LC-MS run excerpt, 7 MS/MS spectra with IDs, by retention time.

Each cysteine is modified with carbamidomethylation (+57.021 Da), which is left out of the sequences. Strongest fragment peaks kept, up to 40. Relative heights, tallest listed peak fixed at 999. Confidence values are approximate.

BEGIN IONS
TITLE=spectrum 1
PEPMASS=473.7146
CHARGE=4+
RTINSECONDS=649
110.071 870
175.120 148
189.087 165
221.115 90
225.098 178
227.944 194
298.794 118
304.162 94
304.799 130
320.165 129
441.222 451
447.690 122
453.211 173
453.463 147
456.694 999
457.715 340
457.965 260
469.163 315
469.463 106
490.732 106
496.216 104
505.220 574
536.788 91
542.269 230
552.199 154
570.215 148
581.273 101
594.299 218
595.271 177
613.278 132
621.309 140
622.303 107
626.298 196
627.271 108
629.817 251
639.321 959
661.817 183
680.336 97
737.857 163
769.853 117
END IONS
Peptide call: HSEDTADRPPM(ox)PTHER [high, 99%]
Mass error: +0.7 ppm | Explained intensity: 84% | Protein: Cytochrome P450 (LOC101722406, A0AAX6P7K3) | Protein's organism: Heterocephalus glaber | Order taken from the database: H1-S2, D7-R8, P10-M11
Explained peaks: 175.120 y1 | 304.162 y2 | 441.222 y3 | 221.115 y3^2+ | 542.269 y4 | 639.321 y5 | 320.165 y5^2+ | 490.732 y8^2+ | 626.298 y10^2+ | 661.817 y11^2+ | 769.853 y13^2+ | 225.098 b2 | 469.163 b4 | 570.215 b5 | 456.694 b8^2+ | 304.799 b8^3+ | 505.220 b9^2+ | 627.271 b11^2+ | 621.309 y5-H2O | 594.299 y10-CH4SO^2+ | 629.817 y11-CH4SO^2+ | 737.857 y13-CH4SO^2+ | 552.199 b5-H2O | 447.690 b8-H2O^2+ | 496.216 b9-H2O^2+ | 457.715 p-CH4SO^4+ | 469.463 p-NH3^4+ | 110.071 H immonium | 457.965 p-CH4SO^4+ isotope

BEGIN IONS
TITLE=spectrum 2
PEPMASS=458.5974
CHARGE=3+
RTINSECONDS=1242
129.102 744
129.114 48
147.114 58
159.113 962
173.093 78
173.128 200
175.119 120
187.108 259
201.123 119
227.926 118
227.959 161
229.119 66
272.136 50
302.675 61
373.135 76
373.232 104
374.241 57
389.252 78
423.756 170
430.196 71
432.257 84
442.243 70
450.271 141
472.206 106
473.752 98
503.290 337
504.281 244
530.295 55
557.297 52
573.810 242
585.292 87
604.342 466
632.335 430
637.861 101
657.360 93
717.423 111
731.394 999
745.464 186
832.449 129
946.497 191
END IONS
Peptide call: VKSLNDITAKER [high, 99%]
Mass error: +2.1 ppm | Explained intensity: 28% | Order taken from the database: K10-E11
Explained peaks: 175.119 y1 | 432.257 y3 | 503.290 y4 | 604.342 y5 | 302.675 y5^2+ | 717.423 y6 | 832.449 y7 | 946.497 y8 | 473.752 y8^2+ | 530.295 y9^2+ | 573.810 y10^2+ | 637.861 y11^2+ | 657.360 b6 | 430.196 int. SLND | 129.114 R immonium

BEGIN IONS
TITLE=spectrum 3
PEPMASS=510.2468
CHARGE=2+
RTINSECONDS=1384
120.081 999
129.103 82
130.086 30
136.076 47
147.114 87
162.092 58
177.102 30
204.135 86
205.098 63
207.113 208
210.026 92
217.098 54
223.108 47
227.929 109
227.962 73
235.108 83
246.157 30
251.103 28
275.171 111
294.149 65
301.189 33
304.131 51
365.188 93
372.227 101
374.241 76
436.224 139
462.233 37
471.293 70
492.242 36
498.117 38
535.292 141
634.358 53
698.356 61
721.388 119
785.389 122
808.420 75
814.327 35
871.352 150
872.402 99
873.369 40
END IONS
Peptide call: FSSYVAAM(ox)K [high, 99%]
Mass error: -0.3 ppm | Explained intensity: 71% | Order taken from the database: F1-S2
Explained peaks: 147.114 y1 | 294.149 y2 | 365.188 y3 | 436.224 y4 | 535.292 y5 | 698.356 y6 | 785.389 y7 | 235.108 b2 | 129.103 y1-H2O | 130.086 y1-NH3 | 301.189 y3-CH4SO | 372.227 y4-CH4SO | 471.293 y5-CH4SO | 634.358 y6-CH4SO | 721.388 y7-CH4SO | 808.420 y8-CH4SO | 217.098 b2-H2O | 304.131 b3-H2O | 207.113 a2 | 223.108 int. SY-CO | 251.103 int. SY | 120.081 F immonium | 136.076 Y immonium

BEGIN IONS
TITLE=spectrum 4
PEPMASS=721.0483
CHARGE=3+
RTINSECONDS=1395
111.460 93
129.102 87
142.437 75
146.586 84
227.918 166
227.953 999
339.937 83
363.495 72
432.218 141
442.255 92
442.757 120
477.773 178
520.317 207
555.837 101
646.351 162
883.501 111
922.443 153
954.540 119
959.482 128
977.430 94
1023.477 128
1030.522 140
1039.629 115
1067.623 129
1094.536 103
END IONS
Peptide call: IIREQKDAIATM(ox)ETINNGK [fairly high, 90%]
Mass error: +1.0 ppm | Explained intensity: 43% | Protein: 4-trimethylaminobutyraldehyde dehydrogenase (ALDH9A1, G5AQ32) | Protein's organism: Heterocephalus glaber | Order taken from the database: I1-D7, M12-E13, T14-I15, N16-K19
Explained peaks: 432.218 y4 | 646.351 y6 | 922.443 y8 | 1023.477 y9 | 883.501 b7 | 442.255 b7^2+ | 954.540 b8 | 477.773 b8^2+ | 1067.623 b9 | 129.102 y1-H2O | 1030.522 y10-CH4SO | 959.482 y17-NH3^2+ | 1039.629 a9

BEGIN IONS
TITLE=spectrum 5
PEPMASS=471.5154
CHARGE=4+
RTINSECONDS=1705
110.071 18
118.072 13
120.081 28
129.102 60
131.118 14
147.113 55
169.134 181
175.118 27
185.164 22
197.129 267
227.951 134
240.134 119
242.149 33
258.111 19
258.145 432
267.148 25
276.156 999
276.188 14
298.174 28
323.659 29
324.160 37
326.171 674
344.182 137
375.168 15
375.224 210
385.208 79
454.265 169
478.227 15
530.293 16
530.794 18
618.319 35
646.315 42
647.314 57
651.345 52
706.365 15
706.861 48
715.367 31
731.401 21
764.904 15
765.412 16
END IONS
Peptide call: LQLVQGGQAEKLGEKER [fairly high, 90%]
Mass error: +2.8 ppm | Explained intensity: 8% | Order taken from the database: L1-Q2, G6-Q8, A9-K11, G13-E16
Explained peaks: 175.118 y1 | 618.319 y5 | 731.401 y6 | 530.293 y9^2+ | 651.345 y12^2+ | 715.367 y13^2+ | 764.904 y14^2+ | 242.149 b2 | 706.365 y13-H2O^2+ | 706.861 y13-NH3^2+ | 530.794 y9^2+ isotope | 765.412 y14^2+ isotope

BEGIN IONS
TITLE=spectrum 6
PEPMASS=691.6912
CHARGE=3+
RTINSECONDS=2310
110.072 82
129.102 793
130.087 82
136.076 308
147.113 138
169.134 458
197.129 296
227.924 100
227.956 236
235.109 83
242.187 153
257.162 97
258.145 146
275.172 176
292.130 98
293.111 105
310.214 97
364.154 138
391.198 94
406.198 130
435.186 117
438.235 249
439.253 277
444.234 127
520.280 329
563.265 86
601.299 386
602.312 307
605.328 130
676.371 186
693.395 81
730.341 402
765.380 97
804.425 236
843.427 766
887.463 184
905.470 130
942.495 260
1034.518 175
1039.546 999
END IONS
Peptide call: LKAYEAQTEPVLEYYQK [high, 99%]
Mass error: +2.5 ppm | Explained intensity: 88% | Order taken from the database: L1-K2, A3-E5
Explained peaks: 147.113 y1 | 275.172 y2 | 438.235 y3 | 601.299 y4 | 730.341 y5 | 843.427 y6 | 942.495 y7 | 1039.546 y8 | 520.280 y8^2+ | 242.187 b2 | 605.328 b5 | 676.371 b6 | 804.425 b7 | 905.470 b8 | 1034.518 b9 | 129.102 y1-H2O | 130.087 y1-NH3 | 257.162 y2-H2O | 258.145 y2-NH3 | 887.463 b8-H2O | 444.234 b8-H2O^2+ | 169.134 int. PV-CO | 197.129 int. PV | 235.109 int. AY | 292.130 int. YQ | 293.111 int. YE | 310.214 int. PVL | 406.198 int. LEY | 435.186 int. AYEA | 439.253 int. EPVL | 765.380 int. PVLEYY | 136.076 Y immonium

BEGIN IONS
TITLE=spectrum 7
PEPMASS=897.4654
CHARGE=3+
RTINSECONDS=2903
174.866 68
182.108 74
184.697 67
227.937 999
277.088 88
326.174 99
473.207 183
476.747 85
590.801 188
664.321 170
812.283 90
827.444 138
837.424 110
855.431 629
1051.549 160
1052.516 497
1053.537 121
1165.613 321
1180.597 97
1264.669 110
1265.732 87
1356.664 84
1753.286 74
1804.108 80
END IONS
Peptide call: EQARAEGLPVEM(ox)VVIGDDSAFTVLK [fairly high, 90%]
Mass error: +4.1 ppm | Explained intensity: 57% | Order taken from the database: E1-L8, G16-K25
Explained peaks: 1052.516 y10 | 1165.613 y11 | 1264.669 y12 | 855.431 b8 | 476.747 b9^2+ | 1051.549 b10 | 1180.597 b11 | 590.801 b11^2+ | 664.321 b12^2+ | 837.424 b8-H2O | 326.174 int. PVE | 473.207 int. PVEM(ox)

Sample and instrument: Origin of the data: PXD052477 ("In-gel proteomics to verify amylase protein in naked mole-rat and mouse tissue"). The study covers Mus musculus and Heterocephalus glaber. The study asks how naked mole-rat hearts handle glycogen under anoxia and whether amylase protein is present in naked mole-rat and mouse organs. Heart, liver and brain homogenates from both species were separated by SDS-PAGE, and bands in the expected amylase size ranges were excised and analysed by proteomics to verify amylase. Tissue homogenized in RIPA, SDS-PAGE, gel bands (22-65 kDa) excised, reduced, alkylated, trypsin digested, StageTip cleanup; nanoLC C18 on Orbitrap Exploris 480 with FAIMS (-40/-60 V), DDA top 12. Recorded for this sample: extract: in-gel tryptic digest. The protein sample was treated with trypsin for digestion. Instrument and fragmentation method: Orbitrap Exploris 480, HCD.